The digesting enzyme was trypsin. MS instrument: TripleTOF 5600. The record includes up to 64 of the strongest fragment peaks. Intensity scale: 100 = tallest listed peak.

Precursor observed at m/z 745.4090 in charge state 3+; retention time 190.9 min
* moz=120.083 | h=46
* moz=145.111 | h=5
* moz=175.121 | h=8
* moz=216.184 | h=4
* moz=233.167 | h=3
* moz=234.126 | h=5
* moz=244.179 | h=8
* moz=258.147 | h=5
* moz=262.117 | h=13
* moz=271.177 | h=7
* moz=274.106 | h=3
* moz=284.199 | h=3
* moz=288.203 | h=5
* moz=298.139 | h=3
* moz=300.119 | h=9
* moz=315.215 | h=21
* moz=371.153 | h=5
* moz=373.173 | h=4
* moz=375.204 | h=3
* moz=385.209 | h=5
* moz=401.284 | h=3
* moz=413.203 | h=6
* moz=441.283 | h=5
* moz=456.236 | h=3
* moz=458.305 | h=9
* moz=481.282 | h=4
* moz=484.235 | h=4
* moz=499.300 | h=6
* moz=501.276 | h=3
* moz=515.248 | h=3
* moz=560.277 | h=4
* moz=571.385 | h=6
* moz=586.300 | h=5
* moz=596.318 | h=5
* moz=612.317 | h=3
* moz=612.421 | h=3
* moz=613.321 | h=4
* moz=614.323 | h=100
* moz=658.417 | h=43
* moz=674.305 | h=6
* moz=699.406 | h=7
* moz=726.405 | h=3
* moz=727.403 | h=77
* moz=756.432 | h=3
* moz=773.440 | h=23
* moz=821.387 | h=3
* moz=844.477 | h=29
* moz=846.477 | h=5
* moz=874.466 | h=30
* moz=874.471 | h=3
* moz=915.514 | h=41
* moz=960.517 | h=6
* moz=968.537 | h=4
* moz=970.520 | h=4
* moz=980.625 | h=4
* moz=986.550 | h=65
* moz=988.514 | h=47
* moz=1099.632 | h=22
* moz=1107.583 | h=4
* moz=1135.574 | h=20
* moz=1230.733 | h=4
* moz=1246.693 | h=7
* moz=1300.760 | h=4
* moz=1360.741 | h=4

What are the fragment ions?
175.121 y1, 288.203 y2, 401.284 y3, 458.305 y4, 571.385 y5, 658.417 y6, 773.440 y7, 844.477 y8, 915.514 y9, 986.550 y10, 1099.632 y11, 1246.693 y12, 1360.741 y13, 960.517 y18++, 244.179 b1, 315.215 b2, 499.300 b4, 614.323 b5, 727.403 b6, 874.471 b7, 988.514 b8, 1135.574 b9, 271.177 y2-NH3, 441.283 y4-NH3, 756.432 y7-NH3, 968.537 y10-H2O, 481.282 b4-H2O, 596.318 b5-H2O, 970.520 b8-H2O, 216.184 a1, 699.406 a6, 846.477 a7, 1107.583 a9, 262.117 int FN, 371.153 int APSD, 674.305 int PSDLFN, 120.083 imm(F)

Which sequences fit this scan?
(itraq4)-VAPSDLFNFLAAADSLGLLR (prob. 0.99)